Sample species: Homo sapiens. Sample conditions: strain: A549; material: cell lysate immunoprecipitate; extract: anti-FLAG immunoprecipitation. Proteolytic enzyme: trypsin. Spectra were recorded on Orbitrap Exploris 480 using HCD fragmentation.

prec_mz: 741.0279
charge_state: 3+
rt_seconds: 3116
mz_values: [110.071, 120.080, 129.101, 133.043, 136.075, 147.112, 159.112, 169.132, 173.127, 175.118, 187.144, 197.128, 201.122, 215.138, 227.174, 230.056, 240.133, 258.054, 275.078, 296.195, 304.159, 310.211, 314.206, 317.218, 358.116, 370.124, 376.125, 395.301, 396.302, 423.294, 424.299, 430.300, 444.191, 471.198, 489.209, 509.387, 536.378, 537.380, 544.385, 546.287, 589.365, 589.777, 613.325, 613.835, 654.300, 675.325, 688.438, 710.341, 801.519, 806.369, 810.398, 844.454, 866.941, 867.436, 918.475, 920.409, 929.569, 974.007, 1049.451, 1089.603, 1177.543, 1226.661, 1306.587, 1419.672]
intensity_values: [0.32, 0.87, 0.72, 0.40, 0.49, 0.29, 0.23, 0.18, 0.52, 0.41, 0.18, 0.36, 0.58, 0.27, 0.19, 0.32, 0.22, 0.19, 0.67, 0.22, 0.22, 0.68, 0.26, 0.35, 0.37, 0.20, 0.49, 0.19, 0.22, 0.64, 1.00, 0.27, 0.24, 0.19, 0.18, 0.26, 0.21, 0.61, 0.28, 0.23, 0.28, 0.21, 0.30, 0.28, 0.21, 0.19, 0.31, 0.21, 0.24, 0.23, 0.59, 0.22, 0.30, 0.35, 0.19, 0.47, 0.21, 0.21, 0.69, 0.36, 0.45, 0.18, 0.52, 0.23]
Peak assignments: a1 133.043, y1 175.118, b2-NH3 258.054, b2 275.078, internal-LIS-H2O 296.195, y2 304.159, internal-LIS 314.206, b3-H2O 358.116, b3 376.125, b4-H2O 471.198, b4 489.209, y4 546.287, y5 675.325, y11++ 710.341, y6 806.369, y13++ 810.398, y14++ 866.941, y14++ iso1 867.436, y7 920.409, y16++ 974.007, y8 1049.451, y9 1177.543, y10 1306.587, y11 1419.672
Best candidate: C[+57.0215]NTLISLIEKENMEIEER (high)
Modified residues: carbamidomethylation on C1 | Calculated monoisotopic mass: 2220.0766 Da | Precursor mass error: -6.6 ppm | Bonds covered: 14 of 17 | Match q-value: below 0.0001 | Measured neutral mass: 2220.062 Da